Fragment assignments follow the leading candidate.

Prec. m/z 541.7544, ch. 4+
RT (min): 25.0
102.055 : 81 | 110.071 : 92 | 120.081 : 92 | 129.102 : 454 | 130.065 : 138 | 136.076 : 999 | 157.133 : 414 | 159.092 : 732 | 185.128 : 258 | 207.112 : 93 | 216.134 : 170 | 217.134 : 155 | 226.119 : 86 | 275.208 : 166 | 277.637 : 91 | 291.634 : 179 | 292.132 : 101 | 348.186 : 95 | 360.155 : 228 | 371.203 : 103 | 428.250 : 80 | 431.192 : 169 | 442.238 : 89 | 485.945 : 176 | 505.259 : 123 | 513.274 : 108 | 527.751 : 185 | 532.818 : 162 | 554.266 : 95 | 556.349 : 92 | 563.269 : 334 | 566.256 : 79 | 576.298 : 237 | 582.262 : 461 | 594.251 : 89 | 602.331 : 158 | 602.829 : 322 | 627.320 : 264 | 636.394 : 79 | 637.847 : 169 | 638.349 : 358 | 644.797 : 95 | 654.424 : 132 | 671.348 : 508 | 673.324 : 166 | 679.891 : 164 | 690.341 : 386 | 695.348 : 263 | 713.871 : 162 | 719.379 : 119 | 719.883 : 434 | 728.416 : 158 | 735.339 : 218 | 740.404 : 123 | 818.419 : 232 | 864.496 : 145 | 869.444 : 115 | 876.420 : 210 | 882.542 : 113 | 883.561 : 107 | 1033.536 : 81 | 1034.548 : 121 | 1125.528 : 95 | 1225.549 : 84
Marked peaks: y2 +KK (275.208), y4 +DD (505.259), y5 +A (576.298), y6 +N (690.341), y7 +W (876.420), y10 +DAY (1225.549), y12 2+ +PF (735.339), b5 (582.262), b5 2+ (291.634), b6 +I (695.348), b9 2+ +PFD (527.751), b10 +A (1125.528), b10 2+ (563.269), b11 2+ +Y (644.797), y1-H2O (129.102), b2-NH3 (226.119), b10-H2O 2+ (554.266), int. PFD (360.155), int. PFDA (431.192), int. PFDAY (594.251), H immonium (110.071), F immonium (120.081), Y immonium (136.076), W immonium (159.092)
Top hit: NKDSHIPFDAYWNADDKK
Confidence: fairly confident, 90%
Modified residues: none; Molecular formula: C97H138N26O31; Calculated monoisotopic mass: 2163.0021 Da; Precursor mass error: -6.3 ppm; Explained intensity: 47%; Backbone bonds with an ion: 10 of 17; From protein: DUF3313 domain-containing protein (Amuc_2147, B2UPS7); Location: 45-62; Organism: Akkermansia muciniphila
Apparently also in the isolation window: LADKIIVELNAAHSK, charge 3, m/z 541.31; its peaks: b2 (185.128), y3 (371.203), b4 (428.250), y4 (442.238), y5 (513.274), y6 (627.320), y7 (740.404), y8 (869.444)

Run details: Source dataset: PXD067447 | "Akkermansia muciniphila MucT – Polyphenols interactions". The sample is from Akkermansia muciniphila ATCC BAA-835. Conditions of this sample: strain: MucT (ATCC BAA-835); material: cells; medium: basal medium; treatment: vehicle control; time: 12 h. The enzyme used for digestion was trypsin. Tandem mass spectra were obtained on Orbitrap Exploris 480 by means of HCD fragmentation.